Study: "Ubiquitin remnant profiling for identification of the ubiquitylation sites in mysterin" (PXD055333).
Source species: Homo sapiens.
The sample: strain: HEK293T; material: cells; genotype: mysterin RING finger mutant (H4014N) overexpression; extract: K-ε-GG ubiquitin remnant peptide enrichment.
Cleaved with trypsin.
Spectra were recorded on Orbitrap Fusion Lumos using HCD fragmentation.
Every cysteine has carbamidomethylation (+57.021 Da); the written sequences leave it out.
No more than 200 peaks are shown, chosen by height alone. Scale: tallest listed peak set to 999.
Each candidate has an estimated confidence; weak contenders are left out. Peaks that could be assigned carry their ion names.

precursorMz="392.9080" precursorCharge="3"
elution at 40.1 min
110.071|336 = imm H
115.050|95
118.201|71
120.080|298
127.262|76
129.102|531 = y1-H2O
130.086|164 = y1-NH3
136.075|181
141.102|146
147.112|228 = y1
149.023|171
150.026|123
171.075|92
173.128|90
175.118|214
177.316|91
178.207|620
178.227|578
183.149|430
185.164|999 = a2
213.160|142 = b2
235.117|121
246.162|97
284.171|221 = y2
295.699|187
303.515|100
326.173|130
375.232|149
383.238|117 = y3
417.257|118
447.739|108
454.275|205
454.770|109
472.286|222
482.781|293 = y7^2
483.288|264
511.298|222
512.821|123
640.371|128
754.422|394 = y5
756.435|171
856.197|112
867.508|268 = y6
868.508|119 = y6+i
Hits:
#1 VIPLK[GG]EVHK 0.99
Chemical formula: C54H93N15O14
Monoisotopic mass: 1175.7026 Da
Precursor error: -0.4 ppm
Backbone bonds with an ion: 6 of 8
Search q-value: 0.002
From protein: Pleckstrin homology domain-containing family A member 1 (PLEKHA1, Q9HB21)
Location: 234-242